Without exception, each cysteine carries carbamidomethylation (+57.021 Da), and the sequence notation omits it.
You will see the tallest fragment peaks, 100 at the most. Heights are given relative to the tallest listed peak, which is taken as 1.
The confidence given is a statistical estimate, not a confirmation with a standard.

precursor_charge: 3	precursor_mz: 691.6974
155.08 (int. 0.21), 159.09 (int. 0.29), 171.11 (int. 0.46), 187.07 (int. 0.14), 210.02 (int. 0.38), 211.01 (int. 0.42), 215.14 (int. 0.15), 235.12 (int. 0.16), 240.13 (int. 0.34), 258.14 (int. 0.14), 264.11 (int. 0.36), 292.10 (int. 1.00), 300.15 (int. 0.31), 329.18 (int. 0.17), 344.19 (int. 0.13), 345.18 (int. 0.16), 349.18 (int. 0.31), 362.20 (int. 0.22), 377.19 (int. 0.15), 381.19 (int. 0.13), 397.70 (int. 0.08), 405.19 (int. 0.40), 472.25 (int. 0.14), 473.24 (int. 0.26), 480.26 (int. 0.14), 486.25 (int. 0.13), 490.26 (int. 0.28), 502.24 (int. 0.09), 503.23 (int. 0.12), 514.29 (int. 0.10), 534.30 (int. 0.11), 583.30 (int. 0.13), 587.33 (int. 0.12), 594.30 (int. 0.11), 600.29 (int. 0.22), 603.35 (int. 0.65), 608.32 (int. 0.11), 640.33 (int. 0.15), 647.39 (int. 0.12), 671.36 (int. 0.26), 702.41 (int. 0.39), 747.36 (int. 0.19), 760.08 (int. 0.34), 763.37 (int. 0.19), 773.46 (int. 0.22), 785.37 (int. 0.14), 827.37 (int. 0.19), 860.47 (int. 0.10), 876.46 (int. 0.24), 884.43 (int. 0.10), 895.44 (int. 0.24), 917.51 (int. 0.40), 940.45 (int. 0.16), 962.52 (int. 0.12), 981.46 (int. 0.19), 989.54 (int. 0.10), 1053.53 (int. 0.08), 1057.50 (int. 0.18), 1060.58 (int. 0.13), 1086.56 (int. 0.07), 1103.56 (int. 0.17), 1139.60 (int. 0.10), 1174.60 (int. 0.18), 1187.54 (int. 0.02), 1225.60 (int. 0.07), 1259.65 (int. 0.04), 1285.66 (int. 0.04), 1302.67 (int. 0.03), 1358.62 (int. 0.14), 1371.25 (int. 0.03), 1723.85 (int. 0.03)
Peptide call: GLELTGSIQAGEGSAVLQQSK, 99%
Monoisotopic mass: 2072.0750 Da
Backbone bonds with an ion: 13 of 20
Protein match: Complement C4 (LOC106573398, A0ABM3EVL7)
Location: 289-309
Precursor neutral mass: 2072.070 Da
Stretches of unproven order: G1-L2, L4-T5, G6-I8, G11-E12, Q19-K21
Fragment ions: 171.11 = b2+; 240.13 = int. GSI-H2O; 258.14 = int. GSI; 300.15 = b3+; 329.18 = int. SIQ; 344.19 = y3-H2O+; 345.18 = y3-NH3+; 362.20 = y3+; 472.25 = y4-H2O+; 473.24 = y4-NH3+; 490.26 = y4+; 514.29 = b5+; 603.35 = y5+; 640.33 = b7-H2O+; 702.41 = y6+; 773.46 = y7+; 860.47 = y8+; 917.51 = y9+; 1103.56 = y11+; 1174.60 = y12+; 1302.67 = y13+

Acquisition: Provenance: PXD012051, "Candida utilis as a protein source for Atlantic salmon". The origin of the sample is Salmo salar. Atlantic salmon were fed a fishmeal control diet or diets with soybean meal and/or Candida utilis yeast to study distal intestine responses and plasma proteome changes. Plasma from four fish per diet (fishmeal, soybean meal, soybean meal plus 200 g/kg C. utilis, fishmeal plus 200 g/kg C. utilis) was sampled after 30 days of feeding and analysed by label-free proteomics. Sample conditions: material: blood plasma. Protein cleavage by trypsin. Analysis was carried out on Q Exactive.